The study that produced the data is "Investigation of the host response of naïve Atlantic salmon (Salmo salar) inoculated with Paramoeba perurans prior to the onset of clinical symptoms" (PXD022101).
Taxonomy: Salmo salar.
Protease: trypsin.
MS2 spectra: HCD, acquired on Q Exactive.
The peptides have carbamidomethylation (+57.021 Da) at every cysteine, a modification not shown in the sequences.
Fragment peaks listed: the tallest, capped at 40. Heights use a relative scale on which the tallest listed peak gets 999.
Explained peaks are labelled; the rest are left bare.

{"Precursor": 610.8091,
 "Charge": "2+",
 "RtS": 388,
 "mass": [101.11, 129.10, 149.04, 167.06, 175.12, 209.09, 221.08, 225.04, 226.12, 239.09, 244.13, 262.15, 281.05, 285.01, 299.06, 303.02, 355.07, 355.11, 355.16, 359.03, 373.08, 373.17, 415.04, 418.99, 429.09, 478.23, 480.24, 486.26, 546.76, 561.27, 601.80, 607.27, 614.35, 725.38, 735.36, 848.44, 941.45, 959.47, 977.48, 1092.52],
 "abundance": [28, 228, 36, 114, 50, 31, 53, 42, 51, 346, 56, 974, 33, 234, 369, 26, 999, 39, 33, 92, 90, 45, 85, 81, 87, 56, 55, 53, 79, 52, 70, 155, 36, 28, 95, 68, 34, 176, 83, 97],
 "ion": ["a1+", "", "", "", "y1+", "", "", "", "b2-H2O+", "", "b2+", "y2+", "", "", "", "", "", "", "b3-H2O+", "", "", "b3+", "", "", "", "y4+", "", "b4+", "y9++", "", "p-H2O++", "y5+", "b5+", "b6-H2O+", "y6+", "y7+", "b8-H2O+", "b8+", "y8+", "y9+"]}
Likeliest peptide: KDELKETDSR
Confidence: high
PTMs: none
Chemical formula: C49H85N15O21
Share of listed intensity explained: 42%
Bond coverage: 8 of 9
Stretches of unproven order: T7-D8